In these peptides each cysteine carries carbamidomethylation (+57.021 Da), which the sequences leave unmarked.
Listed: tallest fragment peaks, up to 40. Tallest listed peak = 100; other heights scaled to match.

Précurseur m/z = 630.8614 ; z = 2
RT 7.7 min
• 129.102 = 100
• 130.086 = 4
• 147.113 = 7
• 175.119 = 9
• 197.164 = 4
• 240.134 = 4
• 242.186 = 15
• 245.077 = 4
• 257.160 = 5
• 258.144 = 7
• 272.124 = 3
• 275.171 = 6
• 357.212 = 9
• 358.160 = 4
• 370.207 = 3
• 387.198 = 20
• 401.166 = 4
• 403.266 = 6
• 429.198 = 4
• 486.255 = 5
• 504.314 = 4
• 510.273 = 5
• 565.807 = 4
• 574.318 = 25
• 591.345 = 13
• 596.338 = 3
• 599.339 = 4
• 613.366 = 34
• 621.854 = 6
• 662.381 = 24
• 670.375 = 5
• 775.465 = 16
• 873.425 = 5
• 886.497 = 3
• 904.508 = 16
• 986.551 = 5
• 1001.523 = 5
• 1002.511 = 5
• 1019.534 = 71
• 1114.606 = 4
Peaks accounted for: 129.10 = y1-H2O, 1019.53 = y9, 574.32 = y10^2, 662.38 = y6, 775.47 = y7, 904.51 = y8, 242.19 = b2, 591.35 = y5, 357.21 = b3, 147.11 = y1, 258.14 = y2-NH3, 275.17 = y2, 621.85 = p-H2O^2, 403.27 = y3, 486.26 = b4, 1001.52 = y9-H2O, 986.55 = b9, 257.16 = y2-H2O, 1002.51 = y9-NH3, 510.27 = y9^2, 670.38 = b6, 358.16 = DEL internal, 1114.61 = b10, 429.20 = DELA internal, 130.09 = y1-NH3, 504.31 = y4, 599.34 = b5, 565.81 = y10-NH3^2, 245.08 = DE internal, 886.50 = y8-H2O
Call: LKDELASTKQK (99%)
Monoisotopic mass: 1259.7085 Da
Error: -0.2 ppm
Backbone bonds with an ion: 10 of 10
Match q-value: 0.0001
Protein: B-cell receptor-associated protein 31 (BCAP31, P51572)
Residues: 191-201
Species: Homo sapiens
Neutral mass: 1259.708 Da
Order not fixed by the main ion series: none

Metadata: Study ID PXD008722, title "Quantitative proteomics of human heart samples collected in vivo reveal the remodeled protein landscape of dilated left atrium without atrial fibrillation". Species sampled: Homo sapiens. Experimental condition: material: right atrium biopsy; clinical group: mitral valve regurgitation; fraction: 9. Peptides were generated by digestion with trypsin. Spectra were acquired by HCD fragmentation; the instrument was Q Exactive.